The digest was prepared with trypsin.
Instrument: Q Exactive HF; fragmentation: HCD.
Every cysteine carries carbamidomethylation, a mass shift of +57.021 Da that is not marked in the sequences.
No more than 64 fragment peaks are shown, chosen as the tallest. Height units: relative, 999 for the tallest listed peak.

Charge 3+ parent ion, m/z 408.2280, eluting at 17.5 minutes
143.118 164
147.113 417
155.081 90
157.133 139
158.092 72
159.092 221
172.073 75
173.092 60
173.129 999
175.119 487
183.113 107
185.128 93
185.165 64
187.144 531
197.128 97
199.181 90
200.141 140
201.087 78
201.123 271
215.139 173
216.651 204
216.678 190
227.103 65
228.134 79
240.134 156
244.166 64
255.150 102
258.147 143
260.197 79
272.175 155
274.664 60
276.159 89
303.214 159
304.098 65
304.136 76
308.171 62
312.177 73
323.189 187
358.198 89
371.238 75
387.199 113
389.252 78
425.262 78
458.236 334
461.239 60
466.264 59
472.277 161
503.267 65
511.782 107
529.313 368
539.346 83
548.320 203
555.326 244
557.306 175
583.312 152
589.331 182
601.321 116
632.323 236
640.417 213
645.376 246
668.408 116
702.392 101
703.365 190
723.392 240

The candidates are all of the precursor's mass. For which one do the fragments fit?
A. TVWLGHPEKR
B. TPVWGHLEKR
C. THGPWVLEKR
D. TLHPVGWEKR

A

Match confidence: 0.99
Annotated peaks:
y1-NH3	158.092
imm(W)	159.092
a2	173.129
y1	175.119
b2-H2O	183.113
b2	201.123
y2	303.214
LGH internal	308.171
b3	387.199
y8-NH3++	503.267
y8++	511.782
y4	529.313
b5	557.306
y6	723.392